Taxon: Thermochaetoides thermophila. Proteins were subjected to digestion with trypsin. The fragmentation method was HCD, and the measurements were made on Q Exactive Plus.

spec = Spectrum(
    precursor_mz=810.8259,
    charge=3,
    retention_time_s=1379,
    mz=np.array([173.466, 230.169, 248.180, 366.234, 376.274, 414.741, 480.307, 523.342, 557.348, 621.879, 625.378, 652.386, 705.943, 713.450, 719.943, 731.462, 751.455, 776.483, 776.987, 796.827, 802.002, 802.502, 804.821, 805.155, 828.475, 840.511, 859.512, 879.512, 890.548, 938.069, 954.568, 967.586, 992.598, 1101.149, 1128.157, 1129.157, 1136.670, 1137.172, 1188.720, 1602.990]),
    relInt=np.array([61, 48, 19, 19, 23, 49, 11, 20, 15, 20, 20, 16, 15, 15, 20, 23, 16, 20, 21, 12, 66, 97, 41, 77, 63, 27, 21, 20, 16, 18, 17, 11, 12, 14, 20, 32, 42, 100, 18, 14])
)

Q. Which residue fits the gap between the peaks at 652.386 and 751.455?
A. For a gap of 99.069, the match is valine (V), with residue mass 99.068.

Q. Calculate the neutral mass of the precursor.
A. By the relation M = (m/z − 1.00728) × 3, M is 2429.456 Da.

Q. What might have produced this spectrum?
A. [TMT6plex]-VIDRN[Deamidated]GK[TMT6plex]PVIQVEFK[TMT6plex] - 99%

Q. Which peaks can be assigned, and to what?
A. 230.17 intact tag; 376.27 y_1+; 414.74 b_5++; 523.34 y_2+; 557.35 b_3+; 621.88 b_7++; 625.38 y_12+++; 652.39 y_3+; 713.45 b_4+; 719.94 b_9++; 751.46 y_4+; 776.48 b_10++; 776.99 b_10++ 13C; 802.00 y_10++; 802.50 y_10++ 13C; 804.82 precursor-H2O+++; 805.16 precursor-NH3+++; 828.48 b_5+; 840.51 b_11++; 859.51 y_11++; 879.51 y_5+; 954.57 b_13++; 992.60 y_6+; 1188.72 y_8+; 1602.99 y_10+